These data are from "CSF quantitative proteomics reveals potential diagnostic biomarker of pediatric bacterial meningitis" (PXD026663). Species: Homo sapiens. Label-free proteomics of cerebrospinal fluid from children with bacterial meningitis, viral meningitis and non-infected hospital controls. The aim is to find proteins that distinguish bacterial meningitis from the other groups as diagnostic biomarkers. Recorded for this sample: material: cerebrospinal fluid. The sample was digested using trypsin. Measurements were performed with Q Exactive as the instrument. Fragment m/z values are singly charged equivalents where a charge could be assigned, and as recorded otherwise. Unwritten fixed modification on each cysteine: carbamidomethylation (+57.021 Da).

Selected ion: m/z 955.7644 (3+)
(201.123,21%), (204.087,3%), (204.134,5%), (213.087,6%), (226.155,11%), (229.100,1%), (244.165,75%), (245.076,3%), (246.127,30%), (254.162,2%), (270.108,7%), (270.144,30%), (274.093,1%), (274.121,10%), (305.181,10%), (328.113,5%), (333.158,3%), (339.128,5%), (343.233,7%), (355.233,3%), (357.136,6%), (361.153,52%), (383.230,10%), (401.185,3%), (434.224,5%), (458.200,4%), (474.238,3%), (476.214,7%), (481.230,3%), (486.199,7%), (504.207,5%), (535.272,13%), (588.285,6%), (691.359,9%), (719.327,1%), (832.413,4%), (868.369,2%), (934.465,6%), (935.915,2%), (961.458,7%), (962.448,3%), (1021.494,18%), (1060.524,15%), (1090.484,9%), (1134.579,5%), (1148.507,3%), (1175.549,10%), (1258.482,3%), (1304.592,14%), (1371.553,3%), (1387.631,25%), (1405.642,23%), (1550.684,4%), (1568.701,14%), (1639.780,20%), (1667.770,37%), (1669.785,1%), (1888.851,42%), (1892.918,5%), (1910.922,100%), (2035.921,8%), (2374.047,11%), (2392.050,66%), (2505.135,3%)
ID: TVCLPDGSFPSGSECHISGWGVTETGK
P(correct): 99%
Mass error: -1.1 ppm
Cleavages seen: 14 of 26
Organism: Homo sapiens
Order not fixed by the main ion series: T1-V2, P5-D6, G7-S8, P10-H16, G19-W20, G21-V22, G26-K27
Peak annotations: {"201.123": "b2", "204.134": "y2", "270.108": "int. PDG", "305.181": "y3", "333.158": "a3", "361.153": "b3", "434.224": "y4", "474.238": "b4", "486.199": "int. CLPD", "504.207": "int. PDGSF", "535.272": "y5", "691.359": "y7", "934.465": "y9", "935.915": "y18-H2O++", "1021.494": "y10", "1090.484": "y21++", "1134.579": "y11", "1888.851": "y18", "2035.921": "y19", "2374.047": "y23-H2O", "2392.050": "y23", "2505.135": "y24"}